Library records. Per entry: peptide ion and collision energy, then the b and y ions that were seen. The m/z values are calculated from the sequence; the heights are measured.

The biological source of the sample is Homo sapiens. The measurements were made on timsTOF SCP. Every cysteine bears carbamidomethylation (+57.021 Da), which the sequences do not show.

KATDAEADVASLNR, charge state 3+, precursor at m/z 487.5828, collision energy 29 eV
289.162 476 y2
308.650 461 b6++
402.246 322 y3
416.214 720 b4
451.217 365 b9++
487.251 884 b5
487.749 600 y9++
489.278 826 y4
530.251 240 b11++
560.315 859 y5
616.294 999 b6
631.305 115 y12++
659.383 389 y6
687.331 648 b7
774.410 279 y7
802.358 577 b8
901.426 240 b9
1160.554 43 y11

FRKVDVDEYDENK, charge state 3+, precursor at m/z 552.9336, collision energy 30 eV
261.156 477 y2
323.687 477 b5++
373.221 712 b6++
390.198 425 y3
432.272 574 b3
495.256 672 b8++
505.225 454 y4
531.340 539 b4
576.788 603 b9++
634.301 999 b10++
646.367 517 b5
668.289 517 y5
745.436 528 b6
797.331 293 y6
912.358 339 y7
989.505 310 b8
1011.427 672 y8

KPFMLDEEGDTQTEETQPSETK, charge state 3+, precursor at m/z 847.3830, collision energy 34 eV
373.223 105 b3
377.203 163 y3
395.701 182 y7++
431.212 85 b7++
460.222 115 y8++
464.235 143 y4
504.264 139 b4
524.743 179 y9++
561.288 999 y5
575.267 298 y10++
581.758 89 b10++
617.348 260 b5
632.282 233 b11++
639.296 280 y11++
689.346 91 y6
689.820 166 y12++
696.311 228 b12++
732.375 81 b6
746.835 152 b13++
747.334 139 y13++
790.394 142 y7
811.356 115 b14++
840.366 105 y15++
861.417 99 b7
875.877 162 b15++
919.437 158 y8
926.401 133 b16++
990.431 255 b17++
990.460 114 b8
1047.482 52 b9
1048.479 149 y9
1082.473 145 b19++
1084.463 72 y19++
1146.994 106 b20++
1149.527 128 y10
1162.509 114 b10
1263.556 126 b11
1391.615 81 b12
1493.660 84 y13

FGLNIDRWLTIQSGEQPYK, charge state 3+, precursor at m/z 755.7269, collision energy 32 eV
407.229 652 y3
501.761 337 b8++
535.287 892 y4
545.308 390 b5
558.303 561 b9++
608.827 497 b10++
721.352 465 y6
729.399 999 b12++
808.384 272 y7
816.436 219 b7
860.936 342 y14++
917.478 385 y15++
936.442 374 y8
974.500 593 y16++
1049.526 256 y9
1216.647 491 b10

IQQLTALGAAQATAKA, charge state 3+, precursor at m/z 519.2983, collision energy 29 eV
242.150 324 b2
289.187 371 y3
295.169 748 y6++
370.208 711 b3
390.235 638 y4
394.717 361 y9++
451.259 466 y10++
461.272 805 y5
483.293 999 b4
537.301 303 y12++
584.340 513 b5
589.330 832 y6
655.377 926 b6
660.367 685 y7
731.405 371 y8
788.426 293 y9
896.520 319 b9
901.510 309 y10
972.547 330 y11
1073.595 497 y12

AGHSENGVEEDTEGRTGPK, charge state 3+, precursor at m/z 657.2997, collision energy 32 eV
266.125 440 b3
301.187 663 y3
353.157 656 b4
402.235 492 y4
423.227 753 y8++
480.741 186 y9++
545.262 693 y10++
609.784 999 y11++
615.357 537 y6
653.264 641 b7
744.400 418 y7
752.332 679 b8
835.356 559 b16++
845.448 522 y8
852.887 924 y16++
881.375 626 b9
1010.417 395 b10
1089.517 373 y10
1125.444 432 b11

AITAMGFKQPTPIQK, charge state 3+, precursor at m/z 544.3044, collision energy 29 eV
275.171 621 y2
286.176 621 b3
357.213 688 b4
388.255 50 y3
470.285 605 y8++
485.308 866 y4
488.254 261 b5
545.275 239 b6
572.330 999 y10++
586.356 394 y5
637.850 749 y11++
673.368 466 y12++
683.409 749 y6
723.892 860 y13++
811.467 278 y7
939.562 539 y8
948.497 400 b9
1086.631 133 y9
1143.652 222 y10

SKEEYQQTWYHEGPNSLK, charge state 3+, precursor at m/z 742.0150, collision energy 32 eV
216.134 815 b2
345.177 72 b3
441.227 598 y8++
474.219 72 b4
558.325 999 y5
615.346 381 y6
637.283 329 b5
666.323 749 y11++
730.352 545 y12++
744.389 480 y7
765.341 683 b6
794.381 585 y13++
805.350 506 b12++
833.860 342 b13++
875.913 717 y14++
881.448 427 y8
893.400 276 b7
940.434 408 y15++
982.924 315 b16++
994.448 506 b8
1004.955 611 y16++
1044.511 585 y9
1331.638 296 y11

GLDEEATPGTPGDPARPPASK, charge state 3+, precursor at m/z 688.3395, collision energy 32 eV
286.140 830 b3
402.235 878 y4
415.182 411 b4
469.756 781 y9++
498.267 765 y10++
499.287 604 y5
546.793 951 y11++
615.262 604 b6
655.389 669 y6
674.354 693 y14++
716.310 218 b7
724.878 540 y15++
760.397 483 y16++
823.478 870 y8
889.439 999 y18++
946.953 749 y19++
995.527 524 y10
1092.580 524 y11

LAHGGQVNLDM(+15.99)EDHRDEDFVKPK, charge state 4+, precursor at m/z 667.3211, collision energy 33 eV
244.166 144 y2
322.187 868 b3
379.209 475 b4
389.204 637 b8++
436.230 418 b5
471.329 712 y4
564.289 837 b6
618.397 137 y5
663.357 999 b7
693.344 737 y11++
777.400 562 b8
888.896 306 y14++
890.484 331 b9
902.905 649 b16++
1005.511 543 b10

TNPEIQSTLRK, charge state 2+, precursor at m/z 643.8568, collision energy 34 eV
442.193 285 b4
517.346 449 y4
555.277 525 b5
604.378 403 y5
683.336 367 b6
732.436 999 y6
845.520 851 y7
974.563 367 y8
1071.616 627 y9

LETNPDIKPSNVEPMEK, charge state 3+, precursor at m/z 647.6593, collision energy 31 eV
504.249 666 y4
515.747 731 y9++
633.291 861 y5
670.304 284 b6
742.377 999 y13++
849.922 715 y15++
914.443 763 y16++
1030.487 641 y9